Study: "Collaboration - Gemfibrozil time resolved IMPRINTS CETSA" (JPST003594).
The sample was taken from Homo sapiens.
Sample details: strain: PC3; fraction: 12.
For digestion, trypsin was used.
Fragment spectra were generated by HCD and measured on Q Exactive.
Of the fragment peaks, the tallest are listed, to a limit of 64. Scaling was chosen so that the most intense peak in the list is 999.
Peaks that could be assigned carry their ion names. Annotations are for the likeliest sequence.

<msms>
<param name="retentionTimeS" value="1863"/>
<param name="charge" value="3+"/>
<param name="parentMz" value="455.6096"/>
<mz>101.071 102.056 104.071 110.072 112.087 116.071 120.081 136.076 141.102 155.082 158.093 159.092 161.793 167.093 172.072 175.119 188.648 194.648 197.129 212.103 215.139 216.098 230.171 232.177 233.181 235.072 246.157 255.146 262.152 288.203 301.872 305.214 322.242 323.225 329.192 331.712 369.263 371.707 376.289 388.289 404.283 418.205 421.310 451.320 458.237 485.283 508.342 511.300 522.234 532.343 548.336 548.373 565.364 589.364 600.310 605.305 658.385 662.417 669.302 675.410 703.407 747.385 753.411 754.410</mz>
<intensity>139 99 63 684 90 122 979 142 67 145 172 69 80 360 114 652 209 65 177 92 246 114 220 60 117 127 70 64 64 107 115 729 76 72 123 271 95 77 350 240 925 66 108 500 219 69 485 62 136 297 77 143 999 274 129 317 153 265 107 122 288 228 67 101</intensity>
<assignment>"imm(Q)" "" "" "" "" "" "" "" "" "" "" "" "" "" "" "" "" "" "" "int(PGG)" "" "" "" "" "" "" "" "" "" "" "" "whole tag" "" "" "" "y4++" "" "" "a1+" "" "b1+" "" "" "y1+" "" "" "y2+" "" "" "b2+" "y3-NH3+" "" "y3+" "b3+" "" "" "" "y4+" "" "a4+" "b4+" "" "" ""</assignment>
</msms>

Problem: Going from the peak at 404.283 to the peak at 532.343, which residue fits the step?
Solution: The peaks are 128.060 apart, matching glutamine (Q) with residue mass 128.059.

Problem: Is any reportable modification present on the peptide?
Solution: Yes, it has a TMTpro tag on the N-terminus and a TMTpro tag on K8.

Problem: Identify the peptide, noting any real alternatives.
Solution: (+304.21)-VQGNPGGK(+304.21) - confident

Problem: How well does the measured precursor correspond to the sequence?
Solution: m/z (calc) = 455.6096; error = +0.1 ppm.

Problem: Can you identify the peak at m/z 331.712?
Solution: The peak at m/z 331.712 comes from y4++, that is, the last 4 residues (PGGK), charge 2+.